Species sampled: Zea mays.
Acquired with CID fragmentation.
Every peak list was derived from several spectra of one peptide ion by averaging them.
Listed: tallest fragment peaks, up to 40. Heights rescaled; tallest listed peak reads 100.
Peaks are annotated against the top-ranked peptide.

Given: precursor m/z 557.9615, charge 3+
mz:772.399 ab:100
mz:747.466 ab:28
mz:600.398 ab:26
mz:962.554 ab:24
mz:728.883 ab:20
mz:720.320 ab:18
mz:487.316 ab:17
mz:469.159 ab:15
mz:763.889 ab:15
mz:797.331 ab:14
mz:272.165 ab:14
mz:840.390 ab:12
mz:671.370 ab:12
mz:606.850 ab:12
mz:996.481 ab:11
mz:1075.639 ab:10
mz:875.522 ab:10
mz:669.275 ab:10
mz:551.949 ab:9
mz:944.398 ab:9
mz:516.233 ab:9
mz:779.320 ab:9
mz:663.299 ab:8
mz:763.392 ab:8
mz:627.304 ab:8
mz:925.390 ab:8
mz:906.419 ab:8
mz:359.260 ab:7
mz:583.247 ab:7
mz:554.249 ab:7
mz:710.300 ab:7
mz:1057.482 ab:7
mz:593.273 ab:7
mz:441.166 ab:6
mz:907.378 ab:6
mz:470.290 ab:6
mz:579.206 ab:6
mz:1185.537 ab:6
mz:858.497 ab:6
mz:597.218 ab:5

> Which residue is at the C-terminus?
Lysine [K].

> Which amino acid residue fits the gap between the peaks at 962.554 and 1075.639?
The spacing of 113.085 matches leucine or isoleucine (L/I), whose residue mass is 113.084.

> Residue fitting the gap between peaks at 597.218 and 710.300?
A residue mass of 113.084, that of leucine or isoleucine (L/I), matches the observed gap of 113.082.

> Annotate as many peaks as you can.
y13^2 (772.40), y6 (747.47), y5 (600.40), y8 (962.55), y12^2 (728.88), y4 (487.32), int(SDEH) (469.16), y13-NH3^2 (763.89), b8 (797.33), y11^2 (671.37), y10^2 (606.85), y9 (1075.64), y7 (875.52), parent-H2O^3 (551.95), b8-H2O (779.32), b9 (925.39), y3 (359.26), b7 (710.30), b11^2 (593.27), b9-H2O (907.38), y4-NH3 (470.29), b6-H2O (579.21), b11 (1185.54), y7-NH3 (858.50), b6 (597.22)

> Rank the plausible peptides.
GASDEHLSQFLQLVK
Confidence: confident

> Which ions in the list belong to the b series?
b6, b7, b8, b9 and b11.

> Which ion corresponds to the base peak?
The peak at m/z 772.399 is y13^2: the last 13 residues (SDEHLSQFLQLVK), charge 2+.